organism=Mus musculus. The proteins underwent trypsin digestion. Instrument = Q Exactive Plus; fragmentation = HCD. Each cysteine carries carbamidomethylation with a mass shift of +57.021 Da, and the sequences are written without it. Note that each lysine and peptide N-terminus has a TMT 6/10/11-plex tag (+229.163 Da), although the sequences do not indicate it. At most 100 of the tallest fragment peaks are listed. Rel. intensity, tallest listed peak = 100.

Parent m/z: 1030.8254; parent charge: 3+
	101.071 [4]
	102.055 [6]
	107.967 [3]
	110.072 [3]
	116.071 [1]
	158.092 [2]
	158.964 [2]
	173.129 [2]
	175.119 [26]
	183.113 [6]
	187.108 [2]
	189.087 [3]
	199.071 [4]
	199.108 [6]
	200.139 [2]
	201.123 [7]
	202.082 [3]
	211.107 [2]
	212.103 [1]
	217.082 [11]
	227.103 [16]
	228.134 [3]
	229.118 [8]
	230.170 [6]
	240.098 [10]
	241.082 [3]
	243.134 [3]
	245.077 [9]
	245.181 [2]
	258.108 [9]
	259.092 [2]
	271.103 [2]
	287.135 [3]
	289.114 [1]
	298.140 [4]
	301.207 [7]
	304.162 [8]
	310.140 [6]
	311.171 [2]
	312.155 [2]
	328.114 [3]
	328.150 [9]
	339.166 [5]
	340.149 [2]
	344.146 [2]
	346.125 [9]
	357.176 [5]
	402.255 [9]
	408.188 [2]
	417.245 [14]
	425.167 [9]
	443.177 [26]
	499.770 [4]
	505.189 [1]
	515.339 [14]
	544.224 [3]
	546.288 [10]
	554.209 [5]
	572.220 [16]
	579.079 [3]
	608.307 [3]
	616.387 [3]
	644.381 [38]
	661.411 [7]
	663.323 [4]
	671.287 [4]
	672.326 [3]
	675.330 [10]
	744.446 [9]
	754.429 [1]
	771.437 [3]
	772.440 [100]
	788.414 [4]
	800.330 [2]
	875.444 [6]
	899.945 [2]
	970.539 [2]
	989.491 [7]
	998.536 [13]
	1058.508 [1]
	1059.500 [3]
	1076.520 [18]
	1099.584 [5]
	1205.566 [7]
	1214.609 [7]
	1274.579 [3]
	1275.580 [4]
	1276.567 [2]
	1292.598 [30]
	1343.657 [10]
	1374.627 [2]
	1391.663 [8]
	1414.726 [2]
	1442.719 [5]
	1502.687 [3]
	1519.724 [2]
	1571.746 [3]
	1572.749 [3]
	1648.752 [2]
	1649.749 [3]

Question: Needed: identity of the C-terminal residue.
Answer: Arginine, symbol R.

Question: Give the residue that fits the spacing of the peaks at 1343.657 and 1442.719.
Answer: Gap 99.062: valine (V), residue mass 99.068.

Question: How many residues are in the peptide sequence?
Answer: It has 25 residues.

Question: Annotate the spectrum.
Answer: y1 175.119; y2 304.162; y3 417.245; y4 546.288; y5 675.330; y6 788.414; y7 875.444; y8 989.491; y9 1076.520; y10 1205.566; y11 1292.598; y12 1391.663; y13 1519.724; y14 1648.752; b1 301.207; b2 402.255; b3 515.339; b4 644.381; b5 772.440; b7 998.536; b8 1099.584; b9 1214.609; b10 1343.657; b11 1442.719; y1-NH3 158.092; y2-NH3 287.135; y9-H2O 1058.508; y9-NH3 1059.500; y11-H2O 1274.579; y11-NH3 1275.580; y12-NH3 1374.627; y13-NH3 1502.687; b5-H2O 754.429; a4 616.387; a5 744.446; a7 970.539; a11 1414.726; internal-SI-CO 173.129; internal-SI-H2O 183.113; internal-VS 187.108; internal-TD-CO 189.087; internal-TD-H2O 199.071; internal-PE-CO 199.108; internal-QV-CO 200.139; internal-SI 201.123; internal-SN 202.082; internal-EV-H2O 211.107; internal-TD 217.082; internal-PE 227.103; internal-QV 228.134; internal-EV 229.118; internal-EQ-H2O 240.098; internal-EE-H2O 241.082; internal-LE 243.134; internal-DE 245.077; internal-EQ 258.108; internal-EE 259.092; internal-SNS-H2O 271.103; internal-SNS 289.114; internal-PET-H2O 310.140; internal-ETD-H2O 328.114; internal-PET 328.150; internal-VEQ-H2O 339.166; internal-DEV 344.146; internal-ETD 346.125; internal-VEQ 357.176; internal-PETD 443.177; internal-PETDE 572.220; internal-PETDEV 671.287; imm(Q) 101.071; imm(E) 102.055; tag ion 230.170; y14 iso1 1649.749

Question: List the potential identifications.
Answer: ATLEQPETDEVEQVSESNSIEELER (almost certain)

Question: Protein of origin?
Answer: STE20-like serine/threonine-protein kinase (Slk, O54988), residues 629 to 653.

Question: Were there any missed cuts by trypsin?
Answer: No site was missed.

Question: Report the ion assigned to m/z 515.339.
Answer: m/z 515.339: b3, the first 3 residues (ATL), charge 1+.